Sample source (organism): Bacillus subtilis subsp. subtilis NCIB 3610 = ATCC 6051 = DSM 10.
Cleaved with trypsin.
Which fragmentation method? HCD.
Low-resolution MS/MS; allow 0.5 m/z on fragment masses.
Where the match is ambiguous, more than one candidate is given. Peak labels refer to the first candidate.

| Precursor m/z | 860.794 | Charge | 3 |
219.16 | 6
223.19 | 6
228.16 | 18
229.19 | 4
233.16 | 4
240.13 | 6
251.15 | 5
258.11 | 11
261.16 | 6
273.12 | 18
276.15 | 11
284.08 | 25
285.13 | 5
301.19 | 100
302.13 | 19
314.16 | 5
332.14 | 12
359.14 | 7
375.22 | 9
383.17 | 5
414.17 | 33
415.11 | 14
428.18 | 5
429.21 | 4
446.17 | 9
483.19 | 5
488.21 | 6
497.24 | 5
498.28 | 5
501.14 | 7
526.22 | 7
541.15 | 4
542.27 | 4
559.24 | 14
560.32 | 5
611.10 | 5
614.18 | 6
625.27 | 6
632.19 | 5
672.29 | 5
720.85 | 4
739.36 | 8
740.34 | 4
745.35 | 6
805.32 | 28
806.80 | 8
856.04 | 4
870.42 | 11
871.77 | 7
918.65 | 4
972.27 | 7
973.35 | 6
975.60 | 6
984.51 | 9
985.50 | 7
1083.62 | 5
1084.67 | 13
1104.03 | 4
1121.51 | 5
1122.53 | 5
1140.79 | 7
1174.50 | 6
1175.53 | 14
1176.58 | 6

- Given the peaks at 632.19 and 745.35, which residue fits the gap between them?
  The gap equals 113.16 and corresponds to leucine or isoleucine (L/I), which has a residue mass of 113.08.

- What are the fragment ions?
  y2-H2O at 258.11 | a2 at 273.12 | y2 at 276.15 | b2-NH3 at 284.08 | b2 at 301.19 | y3 at 375.22 | b3 at 414.17 | b4-H2O at 483.19 | y4 at 488.21 | b4 at 501.14 | y5 at 559.24 | y5+i at 560.32 | y11²⁺ at 611.10 | b5-H2O at 614.18 | b5 at 632.19 | y13²⁺ at 720.85 | b6 at 745.35 | y15²⁺ at 805.32 | b15²⁺ at 856.04 | y8 at 870.42 | y17²⁺ at 918.65 | y9 at 984.51 | y9+i at 985.50 | y10 at 1083.62

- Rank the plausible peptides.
  YHISMINIPAYGHVNPTLALVEK
Est. probability: 0.99
Next best: none